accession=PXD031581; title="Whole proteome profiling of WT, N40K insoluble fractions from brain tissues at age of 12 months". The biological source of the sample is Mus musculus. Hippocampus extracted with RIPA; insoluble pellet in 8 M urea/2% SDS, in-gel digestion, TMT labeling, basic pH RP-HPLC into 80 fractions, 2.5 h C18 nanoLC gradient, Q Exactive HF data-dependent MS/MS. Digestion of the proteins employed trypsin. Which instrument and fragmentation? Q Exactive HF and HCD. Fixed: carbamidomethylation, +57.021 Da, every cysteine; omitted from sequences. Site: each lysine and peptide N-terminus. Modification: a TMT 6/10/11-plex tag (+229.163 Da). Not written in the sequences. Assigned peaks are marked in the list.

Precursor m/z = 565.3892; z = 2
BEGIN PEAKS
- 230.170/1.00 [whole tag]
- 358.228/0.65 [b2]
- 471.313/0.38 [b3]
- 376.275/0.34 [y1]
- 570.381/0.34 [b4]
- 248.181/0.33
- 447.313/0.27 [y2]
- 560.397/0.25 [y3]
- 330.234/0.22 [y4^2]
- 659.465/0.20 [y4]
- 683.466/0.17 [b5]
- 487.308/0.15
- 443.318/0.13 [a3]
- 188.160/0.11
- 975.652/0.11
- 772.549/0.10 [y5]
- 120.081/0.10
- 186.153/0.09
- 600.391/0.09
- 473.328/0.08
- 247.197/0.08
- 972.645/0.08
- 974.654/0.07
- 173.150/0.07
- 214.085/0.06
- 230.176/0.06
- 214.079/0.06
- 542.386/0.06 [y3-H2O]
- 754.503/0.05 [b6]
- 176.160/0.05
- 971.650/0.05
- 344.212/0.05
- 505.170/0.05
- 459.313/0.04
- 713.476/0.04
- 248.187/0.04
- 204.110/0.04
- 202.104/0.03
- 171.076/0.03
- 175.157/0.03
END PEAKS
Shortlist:
1. AGLVLAK: 60%
2. AGVLLAK: 15%
Observed mass: 1128.764 Da